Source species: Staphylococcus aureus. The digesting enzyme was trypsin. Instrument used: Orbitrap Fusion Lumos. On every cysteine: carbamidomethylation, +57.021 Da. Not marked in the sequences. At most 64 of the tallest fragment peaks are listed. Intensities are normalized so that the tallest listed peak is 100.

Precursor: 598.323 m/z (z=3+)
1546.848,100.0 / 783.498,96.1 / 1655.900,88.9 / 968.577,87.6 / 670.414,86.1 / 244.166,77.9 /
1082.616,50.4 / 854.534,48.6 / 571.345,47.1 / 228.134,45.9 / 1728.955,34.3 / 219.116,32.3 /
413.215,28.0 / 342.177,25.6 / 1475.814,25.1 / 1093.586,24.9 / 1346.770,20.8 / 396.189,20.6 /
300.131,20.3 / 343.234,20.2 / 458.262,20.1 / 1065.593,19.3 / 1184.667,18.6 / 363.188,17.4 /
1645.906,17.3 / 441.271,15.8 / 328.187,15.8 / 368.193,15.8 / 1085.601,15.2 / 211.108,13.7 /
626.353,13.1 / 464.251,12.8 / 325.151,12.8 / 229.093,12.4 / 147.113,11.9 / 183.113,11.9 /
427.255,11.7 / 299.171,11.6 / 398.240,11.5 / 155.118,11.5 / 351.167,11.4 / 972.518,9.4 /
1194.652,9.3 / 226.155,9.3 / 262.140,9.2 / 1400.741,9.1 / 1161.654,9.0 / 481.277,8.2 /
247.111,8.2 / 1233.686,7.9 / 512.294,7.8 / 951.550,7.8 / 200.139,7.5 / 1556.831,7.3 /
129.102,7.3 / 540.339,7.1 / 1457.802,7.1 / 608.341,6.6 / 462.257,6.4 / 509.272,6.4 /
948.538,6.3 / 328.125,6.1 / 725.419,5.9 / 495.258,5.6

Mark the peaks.
147.11 is y1 +K, 262.14 is y2 +D, 363.19 is y3 +T, 462.26 is y4 +V, 948.54 is y8, 1233.69 is y10 +ER, 1346.77 is y11 +L, 1475.81 is y12 +E, 1546.85 is y13 +A, 1645.91 is y14 +V, 247.11 is b2 +M[+15.9949]V, 129.10 is y1-H2O, 670.41 is y6-H2O, 608.34 is y10-H2O(2+), 1457.80 is y12-H2O, 183.11 is b2-CH4SO, 219.12 is a2

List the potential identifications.
  M[+15.9949]VAELERPYILVTDK | 99%
Probable co-eluting peptide: INNALVIDVPK, 2+, precursor 598.36. Ions: 228.13 is b2, 244.17 is y2, 342.18 is b3, 343.23 is y3, 413.22 is b4, 458.26 is y4, 571.35 is y5, 783.50 is y7, 854.53 is y8, 968.58 is y9, 1082.62 is y10